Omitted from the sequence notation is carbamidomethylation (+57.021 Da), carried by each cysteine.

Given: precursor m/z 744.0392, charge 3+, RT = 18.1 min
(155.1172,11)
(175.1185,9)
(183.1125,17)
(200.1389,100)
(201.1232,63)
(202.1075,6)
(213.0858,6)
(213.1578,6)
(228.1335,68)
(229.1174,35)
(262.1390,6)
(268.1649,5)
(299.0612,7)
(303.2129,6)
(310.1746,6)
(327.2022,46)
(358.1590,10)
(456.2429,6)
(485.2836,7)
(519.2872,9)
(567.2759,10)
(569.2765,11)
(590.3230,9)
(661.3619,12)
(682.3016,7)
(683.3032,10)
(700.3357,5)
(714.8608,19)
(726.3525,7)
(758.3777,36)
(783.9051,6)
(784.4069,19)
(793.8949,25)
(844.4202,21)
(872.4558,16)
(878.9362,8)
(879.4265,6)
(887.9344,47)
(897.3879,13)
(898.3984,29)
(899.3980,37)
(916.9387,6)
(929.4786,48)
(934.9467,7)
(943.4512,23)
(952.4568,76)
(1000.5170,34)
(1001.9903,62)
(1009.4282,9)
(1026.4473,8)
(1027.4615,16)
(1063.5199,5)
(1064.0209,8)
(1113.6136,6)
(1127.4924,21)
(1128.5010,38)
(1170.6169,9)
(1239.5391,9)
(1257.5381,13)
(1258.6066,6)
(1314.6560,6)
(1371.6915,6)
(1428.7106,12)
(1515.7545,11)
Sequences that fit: {"NLVQ(+0.98)STASGGGSGLAGPNAASERK": 0.99}
PTMs: deamidation on Q4
Elemental formula: C90H152N30O36
Calculated monoisotopic mass: 2229.0986 Da
Mass error: -1.2 ppm
Explained intensity: 67%
Bonds covered: 16 of 23
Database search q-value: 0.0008
Measured neutral mass: 2229.096 Da
Residues whose order the peaks leave open: N1-L2, G10-S12, G13-L14, P17-N18, S21-E22, R23-K24
Peak identities:
mz,ion
200.1389,a(2)+
201.1232,internal-VQ(+0.98)-CO
213.1578,internal-LV
228.1335,b(2)+
229.1174,internal-VQ(+0.98)
303.2129,y(2)+
310.1746,b(3)-NH3+
327.2022,b(3)+
456.2429,b(4)+
519.2872,y(4)+
590.3230,y(5)+
661.3619,y(6)+
714.8608,y(16)++
758.3777,y(17)++
793.8949,y(18)++
844.4202,y(19)++
872.4558,y(8)+
878.9362,y(20)-H2O++
879.4265,y(20)-NH3++
887.9344,y(20)++
929.4786,y(9)+
943.4512,y(21)-H2O++
952.4568,y(21)++
1000.5170,y(10)+
1001.9903,y(22)++
1170.6169,y(12)+
1371.6915,y(15)+
1428.7106,y(16)+
1515.7545,y(17)+

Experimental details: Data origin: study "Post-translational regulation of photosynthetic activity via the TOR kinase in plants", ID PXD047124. The material is from Nicotiana benthamiana. Experimental condition: material: leaf; treatment: vehicle (DMSO). Protease: trypsin. These are HCD spectra acquired on Q Exactive.